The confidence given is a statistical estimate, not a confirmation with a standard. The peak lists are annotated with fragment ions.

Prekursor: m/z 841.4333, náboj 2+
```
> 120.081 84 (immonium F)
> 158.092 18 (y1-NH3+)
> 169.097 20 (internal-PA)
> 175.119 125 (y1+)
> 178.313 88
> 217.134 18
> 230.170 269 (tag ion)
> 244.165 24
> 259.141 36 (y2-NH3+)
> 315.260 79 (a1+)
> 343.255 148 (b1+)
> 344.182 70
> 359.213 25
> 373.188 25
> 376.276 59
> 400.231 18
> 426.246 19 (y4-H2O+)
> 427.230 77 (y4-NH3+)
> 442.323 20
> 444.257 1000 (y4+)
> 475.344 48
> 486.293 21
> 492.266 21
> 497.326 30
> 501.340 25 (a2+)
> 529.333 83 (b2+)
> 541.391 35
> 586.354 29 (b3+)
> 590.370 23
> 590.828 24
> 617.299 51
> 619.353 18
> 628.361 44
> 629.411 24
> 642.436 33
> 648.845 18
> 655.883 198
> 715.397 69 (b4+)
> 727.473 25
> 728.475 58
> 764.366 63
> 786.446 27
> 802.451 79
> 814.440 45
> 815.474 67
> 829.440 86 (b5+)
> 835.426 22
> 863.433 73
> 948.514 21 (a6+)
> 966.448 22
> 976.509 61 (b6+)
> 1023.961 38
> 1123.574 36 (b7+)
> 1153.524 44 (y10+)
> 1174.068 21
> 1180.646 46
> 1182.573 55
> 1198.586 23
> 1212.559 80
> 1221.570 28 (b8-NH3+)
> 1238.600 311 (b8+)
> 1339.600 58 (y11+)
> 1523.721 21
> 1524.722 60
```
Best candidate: [+229.1629]-LWGENFFDPATR
Posterior probability: 0.99
Modifications: a TMT 6/10/11-plex tag on the N-terminus; Calculated mass: 1680.8463 Da; Precursor mass error: +3.4 ppm; Share of listed intensity explained: 61%; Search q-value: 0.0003; Source protein: Elongation factor 2 (LOS1, Q9ASR1); Taxon: Arabidopsis thaliana; Residues whose order the peaks leave open: P9-T11

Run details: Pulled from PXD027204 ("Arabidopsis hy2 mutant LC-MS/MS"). Derived from Arabidopsis thaliana. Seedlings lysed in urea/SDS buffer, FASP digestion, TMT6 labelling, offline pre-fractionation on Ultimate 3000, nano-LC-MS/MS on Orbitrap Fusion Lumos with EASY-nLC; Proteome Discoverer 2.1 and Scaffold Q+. The sample: strain: Col-4; material: seedlings; genotype: wild type; medium: half-strength Murashige and Skoog, 1% sucrose, agar; fraction: 5. Proteins were subjected to digestion with trypsin. Peptides were fragmented with HCD and the spectra were recorded on Orbitrap Fusion Lumos.